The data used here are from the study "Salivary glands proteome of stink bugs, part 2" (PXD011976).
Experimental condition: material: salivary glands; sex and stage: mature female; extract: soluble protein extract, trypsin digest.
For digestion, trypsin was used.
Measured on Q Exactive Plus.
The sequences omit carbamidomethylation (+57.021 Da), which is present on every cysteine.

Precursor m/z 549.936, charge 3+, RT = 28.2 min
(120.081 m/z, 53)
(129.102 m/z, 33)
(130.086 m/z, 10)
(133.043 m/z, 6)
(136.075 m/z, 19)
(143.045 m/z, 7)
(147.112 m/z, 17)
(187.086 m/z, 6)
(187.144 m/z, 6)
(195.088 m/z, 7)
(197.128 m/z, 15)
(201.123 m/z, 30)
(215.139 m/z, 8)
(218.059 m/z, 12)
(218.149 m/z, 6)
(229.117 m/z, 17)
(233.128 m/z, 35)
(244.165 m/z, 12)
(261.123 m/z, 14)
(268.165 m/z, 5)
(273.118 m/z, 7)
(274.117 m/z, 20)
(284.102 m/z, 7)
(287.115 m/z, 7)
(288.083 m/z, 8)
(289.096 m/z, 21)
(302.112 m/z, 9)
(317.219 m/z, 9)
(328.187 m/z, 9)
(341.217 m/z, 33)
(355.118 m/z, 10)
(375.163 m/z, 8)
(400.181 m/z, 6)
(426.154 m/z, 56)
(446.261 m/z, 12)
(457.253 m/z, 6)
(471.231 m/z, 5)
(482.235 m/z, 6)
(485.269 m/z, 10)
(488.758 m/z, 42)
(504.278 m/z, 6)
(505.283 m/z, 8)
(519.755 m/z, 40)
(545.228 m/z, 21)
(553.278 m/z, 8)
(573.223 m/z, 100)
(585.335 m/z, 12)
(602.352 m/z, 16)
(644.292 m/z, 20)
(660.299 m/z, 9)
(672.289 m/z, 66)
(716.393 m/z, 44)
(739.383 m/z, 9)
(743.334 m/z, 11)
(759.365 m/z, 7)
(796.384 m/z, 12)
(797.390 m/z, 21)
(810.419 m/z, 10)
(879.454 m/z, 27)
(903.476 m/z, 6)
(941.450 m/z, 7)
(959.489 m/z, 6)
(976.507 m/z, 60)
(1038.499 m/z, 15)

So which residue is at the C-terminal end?
It is lysine (K).

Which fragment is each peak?
  147.112 y1
  218.149 y2
  317.219 y3
  446.261 y4
  602.352 y6
  716.393 y7
  879.454 y8
  976.507 y9
  488.758 y9 2+
  195.088 b2
  355.118 b3
  426.154 b4
  573.223 b5
  287.115 b5 2+
  672.289 b6
  129.102 y1-H2O
  130.086 y1-NH3
  201.123 y2-NH3
  959.489 y9-NH3
  545.228 a5
  644.292 a6
  197.128 internal-VP
  229.117 internal-VE
  233.128 internal-PY-CO
  261.123 internal-PY
  328.187 internal-VEV
  375.163 internal-PYN
  400.181 internal-NGVE
  660.299 internal-PYNGVE
  120.081 imm F
  133.043 imm C(cam)
  136.075 imm Y

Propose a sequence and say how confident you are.
HGCAFVPYNGVEVAK
Estimated confidence: high
Probable second peptide in the scan: CGAASVAGFMK/2 at m/z 549.76, with b2 218.059, b3 289.096, y5 553.278, y7 739.383, y8 810.419